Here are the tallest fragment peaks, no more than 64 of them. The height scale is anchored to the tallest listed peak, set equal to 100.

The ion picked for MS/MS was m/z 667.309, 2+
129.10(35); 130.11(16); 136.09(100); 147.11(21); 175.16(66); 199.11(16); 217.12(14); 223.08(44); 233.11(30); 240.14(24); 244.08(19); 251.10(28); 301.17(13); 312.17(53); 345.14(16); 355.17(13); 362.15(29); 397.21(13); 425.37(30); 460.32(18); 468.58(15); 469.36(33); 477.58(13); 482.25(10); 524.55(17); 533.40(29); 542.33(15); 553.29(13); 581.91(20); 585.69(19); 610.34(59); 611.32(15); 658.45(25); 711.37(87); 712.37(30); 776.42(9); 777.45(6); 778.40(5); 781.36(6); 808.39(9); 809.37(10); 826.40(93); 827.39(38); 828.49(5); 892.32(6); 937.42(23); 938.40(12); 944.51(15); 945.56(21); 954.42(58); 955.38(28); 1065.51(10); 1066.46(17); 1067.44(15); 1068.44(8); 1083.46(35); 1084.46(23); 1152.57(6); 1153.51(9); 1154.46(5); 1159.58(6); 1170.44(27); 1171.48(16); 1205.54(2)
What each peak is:
175.16 → y1 +R
312.17 → y2 +H
425.37 → y3 +I
553.29 → y4 +Q
610.34 → y5 +G
711.37 → y6 +T
826.40 → y7 +D
954.42 → y8 +Q
1083.46 → y9 +E
542.33 → y9^2
1170.44 → y10 +S
585.69 → y10^2
251.10 → b2 +YS
781.36 → b7
1159.58 → b10 +QIH
808.39 → y7-H2O
809.37 → y7-NH3
937.42 → y8-NH3
1065.51 → y9-H2O
1066.46 → y9-NH3
533.40 → y9-H2O^2
1152.57 → y10-H2O
1153.51 → y10-NH3
233.11 → b2-H2O
362.15 → b3-H2O
892.32 → b8-NH3
223.08 → a2
658.45 → prec-H2O^2
611.32 → y5+i
712.37 → y6+i
827.39 → y7+i
938.40 → y8-NH3+i
955.38 → y8+i
1067.44 → y9-NH3+i
1084.46 → y9+i
1154.46 → y10-NH3+i
1171.48 → y10+i
Proposed peptides: {"YSEQDTGQIHR": "almost certain"}
Mods: none | Molecular formula: C55H84N18O21 | Calculated mass: 1332.6058 Da | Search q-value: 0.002 | Protein: Pyruvate carboxylase (LOC108715122, A0A1L8GCZ4) | Protein positions: 67-77 | Neutral mass: 1332.603 Da | Cleavage: one end was not made by the enzyme

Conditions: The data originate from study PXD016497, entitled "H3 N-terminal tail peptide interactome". Organism: Xenopus laevis. The sample: material: egg extract; extract: biotinylated H3.3 N-terminal tail peptide pull-down, streptavidin beads. Peptides were produced with trypsin as the protease. Instrument: Orbitrap Fusion; fragmentation: HCD. Fragment tolerance: 0.5 m/z.